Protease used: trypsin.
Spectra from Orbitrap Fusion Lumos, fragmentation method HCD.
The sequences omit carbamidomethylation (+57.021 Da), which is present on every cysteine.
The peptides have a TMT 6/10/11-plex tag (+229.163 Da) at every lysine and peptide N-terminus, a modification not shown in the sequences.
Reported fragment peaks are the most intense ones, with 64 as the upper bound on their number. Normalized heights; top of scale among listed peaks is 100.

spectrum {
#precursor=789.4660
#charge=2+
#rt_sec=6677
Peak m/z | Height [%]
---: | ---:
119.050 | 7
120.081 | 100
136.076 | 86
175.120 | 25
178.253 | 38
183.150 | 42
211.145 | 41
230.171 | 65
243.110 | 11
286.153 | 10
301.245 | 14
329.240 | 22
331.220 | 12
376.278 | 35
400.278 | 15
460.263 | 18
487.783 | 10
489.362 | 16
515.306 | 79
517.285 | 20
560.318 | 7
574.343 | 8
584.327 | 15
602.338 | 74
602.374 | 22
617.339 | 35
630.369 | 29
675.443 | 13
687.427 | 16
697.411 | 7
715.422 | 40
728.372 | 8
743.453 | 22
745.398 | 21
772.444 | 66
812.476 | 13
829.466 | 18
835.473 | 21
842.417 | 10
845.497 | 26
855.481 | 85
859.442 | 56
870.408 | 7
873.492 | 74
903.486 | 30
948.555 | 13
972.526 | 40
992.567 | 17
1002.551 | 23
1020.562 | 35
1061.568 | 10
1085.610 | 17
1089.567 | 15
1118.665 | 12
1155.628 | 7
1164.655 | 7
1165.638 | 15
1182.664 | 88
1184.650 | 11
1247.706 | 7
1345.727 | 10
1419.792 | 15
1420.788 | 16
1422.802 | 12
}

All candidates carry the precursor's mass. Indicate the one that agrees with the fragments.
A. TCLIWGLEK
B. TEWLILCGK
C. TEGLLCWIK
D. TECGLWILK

The answer is C.

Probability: 99%
Fragment matches:
230.171	whole tag
331.220	b1
376.278	y1
460.263	b2
489.362	y2
517.285	b3
602.374	a4
630.369	b4
675.443	y3
743.453	b5
835.473	y4
903.486	b6
948.555	y5
1061.568	a7
1089.567	b7
1118.665	y7
1184.650	b8-H2O
1247.706	y8
Apparently also in the isolation window: VADSLGTFYPLINQGSGLQR, charge 3, m/z 789.10; its peaks: y1 175.120, b2 400.278, b3 515.306, y5 560.318, b4 602.338, y6 617.339, b5 715.422, y7 745.398, b6 772.444, y8 859.442, b7 873.492, y9 972.526, b8 1020.562, y10 1085.610, y11 1182.664, y12 1345.727